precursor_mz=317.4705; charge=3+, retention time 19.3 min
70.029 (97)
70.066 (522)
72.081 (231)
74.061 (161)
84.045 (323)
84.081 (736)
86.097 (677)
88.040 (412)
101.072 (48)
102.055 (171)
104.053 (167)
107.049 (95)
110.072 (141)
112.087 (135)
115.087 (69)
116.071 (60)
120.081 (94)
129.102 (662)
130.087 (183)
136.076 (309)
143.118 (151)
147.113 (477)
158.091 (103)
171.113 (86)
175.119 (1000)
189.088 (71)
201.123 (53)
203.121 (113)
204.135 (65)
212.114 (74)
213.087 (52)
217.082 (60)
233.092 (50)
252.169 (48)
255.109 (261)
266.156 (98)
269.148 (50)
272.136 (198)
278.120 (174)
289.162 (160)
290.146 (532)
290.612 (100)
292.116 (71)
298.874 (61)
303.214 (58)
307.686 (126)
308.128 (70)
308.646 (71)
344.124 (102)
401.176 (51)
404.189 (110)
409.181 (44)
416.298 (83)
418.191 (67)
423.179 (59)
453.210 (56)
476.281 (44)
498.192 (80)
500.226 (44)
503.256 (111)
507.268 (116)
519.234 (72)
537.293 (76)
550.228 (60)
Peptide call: DREN[Ammonia-loss]YDR
How sure: 90%
Mods: ammonia loss on N4; Formula: C38H55N13O16; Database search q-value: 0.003; Protein: Probable ATP-dependent RNA helicase DDX5 (DDX5, P17844); Location: 510-516; Precursor neutral mass: 949.390 Da
Fragment annotation:
175.12 → y1
290.15 → y2
453.21 → y3
550.23 → y4
418.19 → y6++
272.14 → b2
401.18 → b3
498.19 → b4
158.09 → y1-NH3
409.18 → y6-H2O++
255.11 → b2-NH3
88.04 → a1
84.05 → immonium E-H2O
102.06 → immonium E
112.09 → immonium R-NH3
136.08 → immonium Y

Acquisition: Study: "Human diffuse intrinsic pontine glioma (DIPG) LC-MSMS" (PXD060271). Source organism: Homo sapiens. The digest was prepared with trypsin. Fragmentation was carried out by HCD, with Q Exactive HF as the instrument.